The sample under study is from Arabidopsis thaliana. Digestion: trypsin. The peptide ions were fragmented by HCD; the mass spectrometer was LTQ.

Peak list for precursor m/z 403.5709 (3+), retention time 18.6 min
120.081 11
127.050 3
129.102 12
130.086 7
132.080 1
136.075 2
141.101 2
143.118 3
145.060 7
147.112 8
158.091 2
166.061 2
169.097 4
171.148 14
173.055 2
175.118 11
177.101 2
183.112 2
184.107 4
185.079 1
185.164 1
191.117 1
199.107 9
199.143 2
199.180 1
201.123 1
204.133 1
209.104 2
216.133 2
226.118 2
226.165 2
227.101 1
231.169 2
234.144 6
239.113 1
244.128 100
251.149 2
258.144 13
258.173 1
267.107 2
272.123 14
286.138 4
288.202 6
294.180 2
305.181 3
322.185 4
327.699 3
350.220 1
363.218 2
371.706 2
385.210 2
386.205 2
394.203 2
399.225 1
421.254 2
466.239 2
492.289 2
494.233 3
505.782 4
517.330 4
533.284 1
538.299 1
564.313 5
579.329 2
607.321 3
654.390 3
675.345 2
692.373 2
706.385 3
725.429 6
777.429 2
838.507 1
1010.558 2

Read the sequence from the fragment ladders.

With m/z 403.5709 and charge 3+, the precursor has a neutral mass of 1207.691 Da.

Reading from the C-terminal end, the y series starts at water plus a proton (19.018):
y1 147.112: +128.094 = K
y2 234.144: +87.032 = S
y3 305.181: +71.037 = A
y5 517.330: +212.149 = perhaps L/I + V (order unknown)
y6 654.390: +137.060 = H
y7 725.429: +71.039 = A
y8 838.507: +113.078 = L/I
y9 1010.558: +172.051 = D(+57.02)
Taking the last y ion from MH+ leaves 198.14 = a gap consistent with V + V

Beginning at a proton (1.007), read the b ions from the N-terminus:
b2 199.143: +198.136 = a gap consistent with V + V
b? 692.373: +493.230 = a stretch of undetermined residues

These steps get as far as [198.136]D(+57.02)LAH[212.149]ASK, leaving the gaps open. L = Leu or Ile.

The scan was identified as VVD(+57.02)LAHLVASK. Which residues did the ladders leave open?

The gap of 198.136 is VV, calculated 198.137.
The gap of 212.149 is LV, calculated 212.152.
Whole peptide: calculated 1207.692 Da, measured 1207.691.

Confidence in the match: probable
Interpreted peaks: y1-H2O = 129.102; y1-NH3 = 130.086; y1 = 147.112; a2 = 171.148; b2 = 199.143; y2-H2O = 216.133; y2 = 234.144; y3 = 305.181; y6^2 = 327.699; y7^2 = 363.218; y9^2 = 505.782; y5 = 517.330; y6 = 654.390; b6 = 692.373; y7 = 725.429; y8 = 838.507; y9 = 1010.558